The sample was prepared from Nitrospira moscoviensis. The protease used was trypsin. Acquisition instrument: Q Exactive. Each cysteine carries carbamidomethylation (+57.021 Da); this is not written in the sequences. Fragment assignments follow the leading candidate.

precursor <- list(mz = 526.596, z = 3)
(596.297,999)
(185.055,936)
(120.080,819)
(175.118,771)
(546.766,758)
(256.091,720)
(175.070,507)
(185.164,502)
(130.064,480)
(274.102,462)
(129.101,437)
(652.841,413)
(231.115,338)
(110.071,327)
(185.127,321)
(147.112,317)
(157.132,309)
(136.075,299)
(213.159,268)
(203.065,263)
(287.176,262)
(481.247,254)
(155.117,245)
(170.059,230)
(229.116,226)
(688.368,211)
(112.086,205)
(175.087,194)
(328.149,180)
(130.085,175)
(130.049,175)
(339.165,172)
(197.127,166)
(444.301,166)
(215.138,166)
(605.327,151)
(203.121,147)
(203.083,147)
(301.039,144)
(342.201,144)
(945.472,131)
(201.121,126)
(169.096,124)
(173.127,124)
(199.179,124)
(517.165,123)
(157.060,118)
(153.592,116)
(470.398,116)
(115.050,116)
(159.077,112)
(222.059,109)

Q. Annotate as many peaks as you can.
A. y1 +R (175.118) | y3 +LR (444.301) | y4++ +E (287.176) | y5 +D (688.368) | y8++ +AAM (481.247) | y9++ +M (546.766) | y10++ +V (596.297) | y11++ +L (652.841) | b2 +DS (203.065) | b3 +A (274.102) | b2-H2O (185.055) | b3-H2O (256.091) | a2 (175.070) | internal AL-CO (157.132) | internal SA (159.077) | internal AL (185.127) | internal LV-CO (185.164) | internal MA (203.083) | internal VM-CO (203.121) | internal LV (213.159) | internal VM (231.115) | imm(R-NH3) (112.086)

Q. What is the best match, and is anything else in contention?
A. DSALVMAAMDELRR
Confidence: secure
Runners-up: none found

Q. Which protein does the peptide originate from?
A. Endonuclease MutS2 (mutS, A0A0K2GA17), residues 101 to 114.